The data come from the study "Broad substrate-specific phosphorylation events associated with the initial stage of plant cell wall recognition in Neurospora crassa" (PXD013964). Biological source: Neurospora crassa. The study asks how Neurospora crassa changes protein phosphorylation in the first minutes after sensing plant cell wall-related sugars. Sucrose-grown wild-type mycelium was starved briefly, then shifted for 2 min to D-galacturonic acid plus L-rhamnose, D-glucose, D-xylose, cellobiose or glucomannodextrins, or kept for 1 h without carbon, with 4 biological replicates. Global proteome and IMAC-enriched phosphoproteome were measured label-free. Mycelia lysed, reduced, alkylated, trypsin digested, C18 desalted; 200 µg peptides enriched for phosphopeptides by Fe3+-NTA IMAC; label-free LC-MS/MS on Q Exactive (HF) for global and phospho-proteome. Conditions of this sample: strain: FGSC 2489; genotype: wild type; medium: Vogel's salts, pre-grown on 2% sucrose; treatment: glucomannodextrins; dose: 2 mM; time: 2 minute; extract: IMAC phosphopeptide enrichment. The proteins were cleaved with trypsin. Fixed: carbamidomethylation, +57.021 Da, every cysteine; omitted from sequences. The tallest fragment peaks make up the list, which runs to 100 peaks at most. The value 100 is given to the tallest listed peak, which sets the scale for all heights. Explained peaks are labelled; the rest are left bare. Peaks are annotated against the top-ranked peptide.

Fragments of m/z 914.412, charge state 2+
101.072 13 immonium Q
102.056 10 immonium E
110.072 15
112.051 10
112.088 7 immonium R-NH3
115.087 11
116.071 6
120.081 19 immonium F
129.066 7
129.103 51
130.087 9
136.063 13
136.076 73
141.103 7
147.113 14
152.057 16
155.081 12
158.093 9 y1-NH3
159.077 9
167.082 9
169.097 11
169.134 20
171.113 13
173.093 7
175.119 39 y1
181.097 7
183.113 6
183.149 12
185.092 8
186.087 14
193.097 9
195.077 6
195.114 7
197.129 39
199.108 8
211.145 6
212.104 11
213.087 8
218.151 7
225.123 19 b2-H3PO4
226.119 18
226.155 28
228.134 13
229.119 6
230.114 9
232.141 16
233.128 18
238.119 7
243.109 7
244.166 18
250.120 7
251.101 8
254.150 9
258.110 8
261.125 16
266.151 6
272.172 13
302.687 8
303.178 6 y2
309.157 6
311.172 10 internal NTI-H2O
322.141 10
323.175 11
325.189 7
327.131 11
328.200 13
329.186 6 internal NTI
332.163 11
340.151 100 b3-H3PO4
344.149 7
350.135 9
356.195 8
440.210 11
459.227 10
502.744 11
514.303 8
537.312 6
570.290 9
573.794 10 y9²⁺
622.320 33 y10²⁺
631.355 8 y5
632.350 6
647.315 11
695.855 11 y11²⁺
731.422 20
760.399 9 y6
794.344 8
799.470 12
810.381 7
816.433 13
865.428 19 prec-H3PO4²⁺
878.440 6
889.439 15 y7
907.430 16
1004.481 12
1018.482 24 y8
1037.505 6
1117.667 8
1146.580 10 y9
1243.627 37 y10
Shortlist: {"(+42.01)-S(+79.97)IDFPKEEENTIQR": 0.99}
Modified residues: acetylation on the N-terminus and phosphorylation on S1
Calculated mass: 1826.8088 Da
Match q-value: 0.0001
Taxon: Neurospora crassa
Observed mass: 1826.809 Da
Order not shown by the fragments: S1-D3, N10-I12